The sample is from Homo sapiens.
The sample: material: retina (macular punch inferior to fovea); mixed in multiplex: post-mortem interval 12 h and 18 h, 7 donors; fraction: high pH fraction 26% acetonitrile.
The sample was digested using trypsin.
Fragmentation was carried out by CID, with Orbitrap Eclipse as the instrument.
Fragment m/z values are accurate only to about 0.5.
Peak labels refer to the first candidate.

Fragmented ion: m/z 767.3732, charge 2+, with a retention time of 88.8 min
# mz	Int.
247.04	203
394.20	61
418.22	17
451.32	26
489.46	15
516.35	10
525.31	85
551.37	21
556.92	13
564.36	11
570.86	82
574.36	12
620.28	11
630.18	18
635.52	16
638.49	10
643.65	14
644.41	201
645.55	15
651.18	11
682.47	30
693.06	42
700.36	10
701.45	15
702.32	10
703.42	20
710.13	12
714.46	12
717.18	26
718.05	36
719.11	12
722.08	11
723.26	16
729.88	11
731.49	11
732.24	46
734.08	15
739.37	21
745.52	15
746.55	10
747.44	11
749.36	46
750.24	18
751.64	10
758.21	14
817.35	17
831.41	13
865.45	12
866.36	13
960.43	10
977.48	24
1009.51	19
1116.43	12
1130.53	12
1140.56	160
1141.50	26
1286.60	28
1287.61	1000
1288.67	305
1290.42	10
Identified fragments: [(247.04, "y2 +PM"), (394.20, "y3 +F"), (717.18, "y5 +C(cam)Y"), (977.48, "b6"), (1140.56, "b7 +Y"), (1287.61, "b8 +F"), (1141.50, "b7+i"), (1288.67, "b8+i")]
Top hit: (tmtpro)-LGVENC(cam)YFPM
Conf.: 0.99
Runners-up: none found
Molecular formula: C63[13C]7H105N13[15N]2O19S2; Precursor error: -0.6 ppm; Backbone bonds with an ion: 4 of 9; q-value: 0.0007; Protein: Bifunctional glutamate/proline--tRNA ligase (EPRS1, P07814); Location: 1071-1080; Species: Homo sapiens; Residues whose order the peaks leave open: L1-N5, P9-M10